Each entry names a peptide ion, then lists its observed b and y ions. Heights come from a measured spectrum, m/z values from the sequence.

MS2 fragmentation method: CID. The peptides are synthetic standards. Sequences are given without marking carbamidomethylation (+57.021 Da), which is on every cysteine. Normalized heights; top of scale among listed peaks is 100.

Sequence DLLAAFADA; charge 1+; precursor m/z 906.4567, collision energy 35
342.202, Intensität 2 "b3"
413.239, Intensität 5 "b4"
423.187, Intensität 2 "y4"
484.277, Intensität 19 "b5"
494.225, Intensität 8 "y5"
565.262, Intensität 8 "y6"
631.345, Intensität 55 "b6"
678.346, Intensität 7 "y7"
702.382, Intensität 100 "b7"
817.409, Intensität 85 "b8"

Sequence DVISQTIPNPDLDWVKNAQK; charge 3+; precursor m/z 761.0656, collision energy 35
215.103, Intensität 2 "b2"
328.187, Intensität 13 "b3"
415.219, Intensität 7 "b4"
460.251, Intensität 3 "y4"
543.277, Intensität 12 "b5"
551.306, Intensität 4 "y9^2"
588.346, Intensität 5 "y5"
608.820, Intensität 3 "y10^2"
644.325, Intensität 14 "b6"
657.346, Intensität 27 "y11^2"
687.415, Intensität 3 "y6"
714.367, Intensität 7 "y12^2"
819.436, Intensität 52 "y14^2"
869.960, Intensität 81 "y15^2"
873.494, Intensität 7 "y7"
933.989, Intensität 29 "y16^2"
968.505, Intensität 29 "b9"
977.505, Intensität 100 "y17^2"
988.521, Intensität 3 "y8"
1004.013, Intensität 3 "b18^2"
1034.047, Intensität 13 "y18^2"
1068.042, Intensität 1 "b19^2"
1101.605, Intensität 4 "y9"
1313.685, Intensität 7 "y11"

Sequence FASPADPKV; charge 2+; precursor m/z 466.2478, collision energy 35
219.113, Intensität 33 "b2"
246.181, Intensität 2 "y2"
306.145, Intensität 26 "b3"
313.679, Intensität 4 "y6^2"
343.234, Intensität 100 "y3"
357.195, Intensität 32 "y7^2"
407.708, Intensität 7 "b8^2"
458.261, Intensität 16 "y4"
529.298, Intensität 3 "y5"
589.262, Intensität 47 "b6"
626.351, Intensität 50 "y6"
713.383, Intensität 72 "y7"
784.420, Intensität 3 "y8"
814.409, Intensität 2 "b8"